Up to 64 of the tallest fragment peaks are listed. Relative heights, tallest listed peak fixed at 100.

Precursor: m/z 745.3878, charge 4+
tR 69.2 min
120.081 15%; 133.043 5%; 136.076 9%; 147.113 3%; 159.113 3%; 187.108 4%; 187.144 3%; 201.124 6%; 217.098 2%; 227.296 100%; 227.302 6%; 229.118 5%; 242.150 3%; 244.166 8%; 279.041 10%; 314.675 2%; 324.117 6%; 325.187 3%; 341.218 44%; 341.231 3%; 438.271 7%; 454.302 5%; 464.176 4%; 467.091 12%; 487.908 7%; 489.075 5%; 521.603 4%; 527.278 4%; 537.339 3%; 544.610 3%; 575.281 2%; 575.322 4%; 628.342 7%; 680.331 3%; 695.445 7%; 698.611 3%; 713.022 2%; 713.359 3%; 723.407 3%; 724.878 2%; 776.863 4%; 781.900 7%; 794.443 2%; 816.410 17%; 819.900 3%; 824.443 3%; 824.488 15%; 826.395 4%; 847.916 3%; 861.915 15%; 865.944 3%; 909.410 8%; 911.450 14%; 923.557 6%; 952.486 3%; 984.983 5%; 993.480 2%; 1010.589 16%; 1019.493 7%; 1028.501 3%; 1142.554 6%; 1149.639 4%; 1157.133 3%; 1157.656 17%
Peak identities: 147.11 (y1) | 244.17 (y2) | 341.22 (y3) | 454.30 (y4) | 695.45 (y6) | 824.49 (y7) | 923.56 (y8) | 1010.59 (y9) | 1157.66 (y10) | 325.19 (b4) | 438.27 (b5) | 537.34 (b6) | 723.41 (b8) | 794.44 (b9) | 1149.64 (b12) | 575.32 (b12++) | 724.88 (b15++) | 781.90 (b16++) | 861.92 (b17++) | 911.45 (b18++) | 984.98 (b19++) | 1028.50 (b20++) | 1142.55 (b22++) | 1019.49 (b20-H2O++) | 159.11 (internal SV-CO) | 187.11 (internal SV) | 201.12 (internal VE-CO) | 229.12 (internal VE) | 242.15 (internal LQ) | 120.08 (immonium F) | 133.04 (immonium C(cam))
Peptide matches:
- LGPGLVDAAQARPSDNC(cam)VFSVELQLPPK [high]
Mods: carbamidomethylation on C17; Calculated mass: 2977.5331 Da; Bonds covered: 18 of 27; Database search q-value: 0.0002

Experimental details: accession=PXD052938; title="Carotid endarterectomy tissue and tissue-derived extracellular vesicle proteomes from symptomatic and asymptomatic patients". Sample from Homo sapiens. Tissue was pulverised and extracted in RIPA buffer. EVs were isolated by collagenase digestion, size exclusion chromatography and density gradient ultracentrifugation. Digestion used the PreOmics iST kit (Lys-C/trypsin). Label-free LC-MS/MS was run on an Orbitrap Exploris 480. Protein cleavage by trypsin. The instrument in this experiment was Orbitrap Exploris 480; ions were fragmented by HCD.